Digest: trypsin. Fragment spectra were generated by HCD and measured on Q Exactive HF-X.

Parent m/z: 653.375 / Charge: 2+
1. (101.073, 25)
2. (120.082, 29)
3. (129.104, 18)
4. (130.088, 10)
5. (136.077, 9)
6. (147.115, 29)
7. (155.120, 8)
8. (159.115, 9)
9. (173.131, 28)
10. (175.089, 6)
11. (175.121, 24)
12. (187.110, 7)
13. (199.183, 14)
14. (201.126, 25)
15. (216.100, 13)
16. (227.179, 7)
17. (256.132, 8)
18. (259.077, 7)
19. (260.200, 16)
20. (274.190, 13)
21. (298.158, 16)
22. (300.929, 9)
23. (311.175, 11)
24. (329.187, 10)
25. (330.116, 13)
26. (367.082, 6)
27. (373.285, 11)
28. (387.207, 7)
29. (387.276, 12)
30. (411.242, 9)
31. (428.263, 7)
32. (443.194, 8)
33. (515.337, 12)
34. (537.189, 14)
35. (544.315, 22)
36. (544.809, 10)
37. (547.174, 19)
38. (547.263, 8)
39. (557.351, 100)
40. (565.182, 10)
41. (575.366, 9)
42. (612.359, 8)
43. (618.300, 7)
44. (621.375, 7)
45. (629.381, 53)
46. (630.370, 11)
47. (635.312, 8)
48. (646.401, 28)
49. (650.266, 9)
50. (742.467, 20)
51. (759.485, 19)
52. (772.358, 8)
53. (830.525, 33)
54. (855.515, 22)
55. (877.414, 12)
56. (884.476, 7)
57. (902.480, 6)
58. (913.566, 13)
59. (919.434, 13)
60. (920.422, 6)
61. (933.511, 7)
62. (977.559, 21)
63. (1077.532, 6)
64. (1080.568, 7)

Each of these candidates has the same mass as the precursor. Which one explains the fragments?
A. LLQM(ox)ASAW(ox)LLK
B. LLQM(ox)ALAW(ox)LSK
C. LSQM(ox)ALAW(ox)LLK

Candidate C.

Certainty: high, 90%
Ion assignments: {"101.073": "immonium Q", "129.104": "y1-H2O", "130.088": "y1-NH3", "147.115": "y1", "173.131": "a2", "201.126": "b2", "260.200": "y2", "311.175": "b3-H2O", "329.187": "b3", "373.285": "y3", "387.207": "int. LAW(ox)", "547.263": "b5", "557.351": "y4-H2O", "575.366": "y4", "621.375": "p-CH4SO 2+", "629.381": "y5-NH3", "646.401": "y5", "742.467": "y6-NH3", "759.485": "y6", "830.525": "y7", "913.566": "y8-CH4SO", "977.559": "y8"}